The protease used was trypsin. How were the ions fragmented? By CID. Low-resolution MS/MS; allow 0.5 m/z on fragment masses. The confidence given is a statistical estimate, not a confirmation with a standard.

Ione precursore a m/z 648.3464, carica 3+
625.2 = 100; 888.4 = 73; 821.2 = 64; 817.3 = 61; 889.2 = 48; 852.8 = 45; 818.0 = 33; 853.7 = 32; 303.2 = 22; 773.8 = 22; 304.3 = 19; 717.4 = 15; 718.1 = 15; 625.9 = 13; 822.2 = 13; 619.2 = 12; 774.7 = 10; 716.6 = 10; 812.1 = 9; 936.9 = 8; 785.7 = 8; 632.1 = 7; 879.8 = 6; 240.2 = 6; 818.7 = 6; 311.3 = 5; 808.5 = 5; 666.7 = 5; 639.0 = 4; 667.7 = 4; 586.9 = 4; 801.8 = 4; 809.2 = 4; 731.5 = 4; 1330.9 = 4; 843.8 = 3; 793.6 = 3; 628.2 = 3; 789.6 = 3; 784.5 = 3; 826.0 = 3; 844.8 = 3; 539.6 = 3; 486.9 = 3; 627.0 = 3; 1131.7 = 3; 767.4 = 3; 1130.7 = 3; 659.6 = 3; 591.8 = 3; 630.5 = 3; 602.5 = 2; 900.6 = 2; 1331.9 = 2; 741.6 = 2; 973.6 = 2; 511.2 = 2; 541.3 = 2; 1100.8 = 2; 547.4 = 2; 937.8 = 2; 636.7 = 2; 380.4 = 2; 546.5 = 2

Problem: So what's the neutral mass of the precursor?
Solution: First m/z − 1.00728, then × 3: 1942.017 Da.

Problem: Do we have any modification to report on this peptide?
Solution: No, none to report.

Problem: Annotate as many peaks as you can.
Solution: 303.2 y2, 546.5 y4, 659.6 y5, 716.6 y12++, 773.8 y13++, 817.3 y14++, 852.8 y15++, 888.4 y16++, 936.9 y17++, 625.2 y17+++, 240.2 b3, 311.3 b4, 511.2 b6, 821.2 b16++, 812.1 b16-H2O++

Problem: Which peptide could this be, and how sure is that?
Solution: APAASLTEMVEAILKDQR
Probability correct: 99%
Could also be: none

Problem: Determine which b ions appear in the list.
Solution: b3, b4, b6 and b16.

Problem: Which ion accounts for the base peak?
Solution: The peak at m/z 625.2 is y17+++: the last 17 residues (PAASLTEMVEAILKDQR), charge 3+.